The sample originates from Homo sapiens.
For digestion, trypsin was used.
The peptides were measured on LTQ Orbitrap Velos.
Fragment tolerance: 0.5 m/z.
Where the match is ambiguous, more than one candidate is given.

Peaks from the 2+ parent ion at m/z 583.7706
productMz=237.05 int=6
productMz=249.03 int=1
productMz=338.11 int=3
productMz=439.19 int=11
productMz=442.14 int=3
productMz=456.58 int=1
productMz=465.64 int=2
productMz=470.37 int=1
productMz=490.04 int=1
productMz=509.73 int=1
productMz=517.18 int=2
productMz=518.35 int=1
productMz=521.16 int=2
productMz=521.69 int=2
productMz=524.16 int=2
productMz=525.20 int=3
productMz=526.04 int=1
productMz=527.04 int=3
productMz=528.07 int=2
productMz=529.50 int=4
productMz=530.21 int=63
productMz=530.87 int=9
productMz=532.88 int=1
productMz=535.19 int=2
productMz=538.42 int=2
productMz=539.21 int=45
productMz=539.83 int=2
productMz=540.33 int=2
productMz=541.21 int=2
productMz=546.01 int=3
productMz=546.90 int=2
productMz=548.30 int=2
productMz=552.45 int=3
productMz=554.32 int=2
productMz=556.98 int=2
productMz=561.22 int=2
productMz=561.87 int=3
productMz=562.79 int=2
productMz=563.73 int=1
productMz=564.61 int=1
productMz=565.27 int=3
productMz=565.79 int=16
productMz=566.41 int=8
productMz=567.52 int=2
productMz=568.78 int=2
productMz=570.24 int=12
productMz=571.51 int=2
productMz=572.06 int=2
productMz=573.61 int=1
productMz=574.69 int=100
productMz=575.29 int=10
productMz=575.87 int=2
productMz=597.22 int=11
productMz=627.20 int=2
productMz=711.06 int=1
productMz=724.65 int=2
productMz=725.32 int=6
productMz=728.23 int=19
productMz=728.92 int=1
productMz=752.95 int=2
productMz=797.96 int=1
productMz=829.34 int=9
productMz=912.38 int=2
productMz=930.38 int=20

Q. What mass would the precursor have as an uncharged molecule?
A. Take the m/z, subtract 1.00728, multiply what remains by 2, and you get 1165.527 Da.

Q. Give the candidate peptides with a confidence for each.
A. QEPSQGTTTFA [99%]

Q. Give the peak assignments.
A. y2 237.05; y4 439.19; b4 442.14; b5 570.24; parent-H2O²⁺ 574.69; y6 597.22; b6 627.20; y7 725.32; b7 728.23; b8 829.34; b9 930.38

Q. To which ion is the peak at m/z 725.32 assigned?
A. The annotation at m/z 725.32 is y7, which stands for the last 7 residues (QGTTTFA), charge 1+.

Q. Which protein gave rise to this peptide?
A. Immunoglobulin heavy constant alpha 1 (IGHA1, P01876), residues 283 to 293.

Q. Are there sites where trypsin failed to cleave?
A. Count: 0.